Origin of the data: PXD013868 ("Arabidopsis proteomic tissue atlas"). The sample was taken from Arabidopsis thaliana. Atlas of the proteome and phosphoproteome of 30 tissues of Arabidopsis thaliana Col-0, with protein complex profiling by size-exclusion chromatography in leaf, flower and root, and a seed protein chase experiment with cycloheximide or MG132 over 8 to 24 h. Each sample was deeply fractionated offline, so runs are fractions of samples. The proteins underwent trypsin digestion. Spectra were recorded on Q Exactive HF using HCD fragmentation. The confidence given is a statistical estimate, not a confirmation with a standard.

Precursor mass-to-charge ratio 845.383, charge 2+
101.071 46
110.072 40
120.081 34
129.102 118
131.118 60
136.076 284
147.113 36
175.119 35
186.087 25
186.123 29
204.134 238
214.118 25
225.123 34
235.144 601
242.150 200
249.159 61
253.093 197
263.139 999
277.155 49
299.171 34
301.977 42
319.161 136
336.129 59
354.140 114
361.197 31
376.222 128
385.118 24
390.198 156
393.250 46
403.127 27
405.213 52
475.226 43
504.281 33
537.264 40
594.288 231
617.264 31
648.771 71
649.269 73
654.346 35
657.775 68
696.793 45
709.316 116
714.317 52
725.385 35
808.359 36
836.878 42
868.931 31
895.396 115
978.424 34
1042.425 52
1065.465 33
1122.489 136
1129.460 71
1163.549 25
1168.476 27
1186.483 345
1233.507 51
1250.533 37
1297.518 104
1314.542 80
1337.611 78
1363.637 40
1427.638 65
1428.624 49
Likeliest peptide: VYIQGSM(+15.99)WDGFADGK
Posterior probability: 0.99
Intensity explained: 78%
Bonds covered: 13 of 14
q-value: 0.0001
Measured neutral mass: 1688.751 Da
What each peak is: y1+ (147.113); y2+ (204.134); y3+ (319.161); y4+ (390.198); y5+ (537.264); y6+ (594.288); y7+ (709.316); y8+ (895.396); y9+ (1042.425); y10+ (1129.460); y11+ (1186.483); y12+ (1314.542); y12++ (657.775); y13++ (714.317); b2+ (263.139); b3+ (376.222); b4+ (504.281); y1-H2O+ (129.102); y2-H2O+ (186.123); y10-CH4SO+ (1065.465); y11-CH4SO+ (1122.489); y11-H2O+ (1168.476); y12-NH3+ (1297.518); y12-H2O++ (648.771); a2+ (235.144); int QG (186.087); int IQ (242.150); int YI-CO (249.159); int YI (277.155); int IQG (299.171); int YIQ (405.213); imm. Q (101.071); imm. F (120.081); imm. Y (136.076); y12-H2O++ iso1 (649.269)